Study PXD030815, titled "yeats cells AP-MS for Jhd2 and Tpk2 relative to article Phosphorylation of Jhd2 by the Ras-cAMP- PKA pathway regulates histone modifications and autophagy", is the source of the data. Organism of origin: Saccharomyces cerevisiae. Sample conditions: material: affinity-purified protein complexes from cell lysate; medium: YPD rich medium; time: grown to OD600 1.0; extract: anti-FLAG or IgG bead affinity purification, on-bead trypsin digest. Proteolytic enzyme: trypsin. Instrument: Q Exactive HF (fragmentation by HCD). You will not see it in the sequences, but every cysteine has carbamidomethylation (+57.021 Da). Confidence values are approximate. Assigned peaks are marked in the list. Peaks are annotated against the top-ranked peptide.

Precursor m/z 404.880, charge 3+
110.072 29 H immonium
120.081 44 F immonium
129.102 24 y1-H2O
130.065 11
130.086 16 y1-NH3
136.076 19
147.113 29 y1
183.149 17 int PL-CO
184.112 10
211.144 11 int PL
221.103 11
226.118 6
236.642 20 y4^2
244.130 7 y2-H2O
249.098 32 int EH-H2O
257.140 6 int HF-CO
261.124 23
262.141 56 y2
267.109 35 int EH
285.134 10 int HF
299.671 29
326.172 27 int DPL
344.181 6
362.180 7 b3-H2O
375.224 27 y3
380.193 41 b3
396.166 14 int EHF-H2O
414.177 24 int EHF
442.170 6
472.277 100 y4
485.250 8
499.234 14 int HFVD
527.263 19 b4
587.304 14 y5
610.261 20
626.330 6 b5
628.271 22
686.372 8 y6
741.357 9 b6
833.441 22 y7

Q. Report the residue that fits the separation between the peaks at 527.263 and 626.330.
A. The gap amounts to 99.067; the matching residue is valine (V) at residue mass 99.068.

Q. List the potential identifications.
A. IEHFVDPLDK
Assignment confidence: near certain, 99%

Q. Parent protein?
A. Glycine--tRNA ligase 1, mitochondrial (GRS1, P38088), residues 303 to 312.